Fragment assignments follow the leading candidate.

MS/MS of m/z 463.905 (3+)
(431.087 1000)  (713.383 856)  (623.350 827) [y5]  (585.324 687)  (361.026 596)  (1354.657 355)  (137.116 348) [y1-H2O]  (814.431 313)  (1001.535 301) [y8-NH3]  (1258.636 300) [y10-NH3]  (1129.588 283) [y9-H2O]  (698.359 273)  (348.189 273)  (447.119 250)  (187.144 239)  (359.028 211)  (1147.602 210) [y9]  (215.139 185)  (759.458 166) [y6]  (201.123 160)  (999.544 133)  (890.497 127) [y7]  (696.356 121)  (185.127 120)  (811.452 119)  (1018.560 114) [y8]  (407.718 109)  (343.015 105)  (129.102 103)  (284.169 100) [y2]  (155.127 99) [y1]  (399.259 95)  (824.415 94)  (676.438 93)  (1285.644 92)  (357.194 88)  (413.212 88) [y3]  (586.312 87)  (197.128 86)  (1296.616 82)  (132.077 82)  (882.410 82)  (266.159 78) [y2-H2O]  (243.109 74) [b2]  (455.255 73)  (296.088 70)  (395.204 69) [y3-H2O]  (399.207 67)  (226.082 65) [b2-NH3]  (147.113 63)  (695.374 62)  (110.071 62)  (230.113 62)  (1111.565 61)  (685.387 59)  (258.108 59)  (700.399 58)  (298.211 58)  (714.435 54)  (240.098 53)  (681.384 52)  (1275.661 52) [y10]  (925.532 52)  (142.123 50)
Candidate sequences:
- NQEQMK[Label:13C(6)15N(2)]PLEEK[Label:13C(6)15N(2)], probability 99%
Elemental formula: C45[13C]12H96N12[15N]4O21S | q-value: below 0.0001 | Protein: 26S proteasome regulatory subunit 4 (PSMC1, P62191) | Position in protein: 81-91 | Precursor neutral mass: 1388.693 Da | Order not shown by the fragments: P7-L8

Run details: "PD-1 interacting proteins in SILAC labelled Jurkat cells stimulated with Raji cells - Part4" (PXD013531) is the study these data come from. This one is from Homo sapiens. Conditions of this sample: strain: Jurkat T cells with heavy-labelled Raji B cells; material: PD-1-OST affinity-purified complexes from cell lysate; extract: Strep-Tactin affinity purification. Digestion protease: trypsin. The spectra were recorded on Orbitrap Fusion Lumos. Where isotope peaks gave a fragment's charge, it was converted to its singly charged m/z.